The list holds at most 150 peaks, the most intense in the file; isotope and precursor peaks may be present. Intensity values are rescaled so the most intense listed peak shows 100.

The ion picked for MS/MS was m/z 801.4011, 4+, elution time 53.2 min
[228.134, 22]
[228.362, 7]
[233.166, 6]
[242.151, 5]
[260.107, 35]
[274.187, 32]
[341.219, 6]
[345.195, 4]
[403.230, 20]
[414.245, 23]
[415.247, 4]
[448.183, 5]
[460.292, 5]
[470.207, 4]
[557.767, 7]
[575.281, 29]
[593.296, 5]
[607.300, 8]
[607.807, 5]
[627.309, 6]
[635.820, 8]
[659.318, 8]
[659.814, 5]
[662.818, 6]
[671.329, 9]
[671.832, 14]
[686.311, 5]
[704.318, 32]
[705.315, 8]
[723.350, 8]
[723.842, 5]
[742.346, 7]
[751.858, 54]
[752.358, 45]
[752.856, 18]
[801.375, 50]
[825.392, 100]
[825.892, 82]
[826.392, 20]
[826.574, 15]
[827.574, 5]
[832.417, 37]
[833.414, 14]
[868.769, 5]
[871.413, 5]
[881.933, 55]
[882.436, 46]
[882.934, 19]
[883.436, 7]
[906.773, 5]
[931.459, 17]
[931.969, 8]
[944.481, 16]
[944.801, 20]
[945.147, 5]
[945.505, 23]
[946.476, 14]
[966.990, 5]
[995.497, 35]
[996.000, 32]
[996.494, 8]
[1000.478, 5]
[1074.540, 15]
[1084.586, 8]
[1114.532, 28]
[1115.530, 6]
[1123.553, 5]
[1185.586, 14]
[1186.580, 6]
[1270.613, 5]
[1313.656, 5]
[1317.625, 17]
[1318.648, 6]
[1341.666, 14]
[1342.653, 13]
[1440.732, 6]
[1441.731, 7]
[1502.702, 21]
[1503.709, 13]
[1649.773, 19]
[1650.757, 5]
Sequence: GMALNLERDNVGAVIFGQDQEIKEGDEVR (confident, 99%)
Mods: none
Elemental formula: C135H220N40O48S
Cleavages seen: 18 of 28
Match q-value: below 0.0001
From protein: ATP synthase subunit alpha (atpA, B8H5I2)
Taxon: Caulobacter vibrioides
Residues whose order the peaks leave open: G1-A3, L4-D9, D19-Q20, G25-D26, V28-R29
Labelled peaks:
ion	m/z
int LN	228.134
b3	260.107
y2	274.187
int LNL	341.219
y3	403.230
int FGQD	448.183
b5-NH3	470.207
b10++	557.767
y5	575.281
y10-NH3++	593.296
b11++	607.300
b11++ 13C	607.807
b12-NH3++	627.309
b12++	635.820
y11++	659.318
y11++ 13C	659.814
b13-NH3++	662.818
b13++	671.329
b13++ 13C	671.832
y6-H2O	686.311
y6	704.318
y12++	723.350
y13++	751.858
y13++ 13C	752.358
y13++ 13C2	752.856
y14++	825.392
y14++ 13C	825.892
y14++ 13C2	826.392
y7	832.417
y7 13C	833.414
y15++	881.933
y15++ 13C	882.436
y15++ 13C2	882.934
y15++ 13C3	883.436
y16++	931.459
y8	945.505
y17++	966.990
y18++	995.497
y18++ 13C	996.000
y18++ 13C2	996.494
b9	1000.478
y9	1074.540
b10	1114.532
b10 13C	1115.530
y10-NH3	1185.586
y10-NH3 13C	1186.580
b12	1270.613
a13	1313.656
y11	1317.625
b13	1341.666
b14	1440.732
b14 13C	1441.731
y13	1502.702
y13 13C	1503.709
y14	1649.773

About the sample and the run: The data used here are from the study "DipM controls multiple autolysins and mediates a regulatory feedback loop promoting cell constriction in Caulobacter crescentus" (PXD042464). The sample comes from Caulobacter vibrioides. Recorded for this sample: strain: NA1000 derivative; material: cells; extract: anti-FLAG co-immunoprecipitation after formaldehyde crosslinking. The enzyme used for digestion was trypsin. For these measurements the instrument was Q Exactive Plus and fragmentation was done by HCD.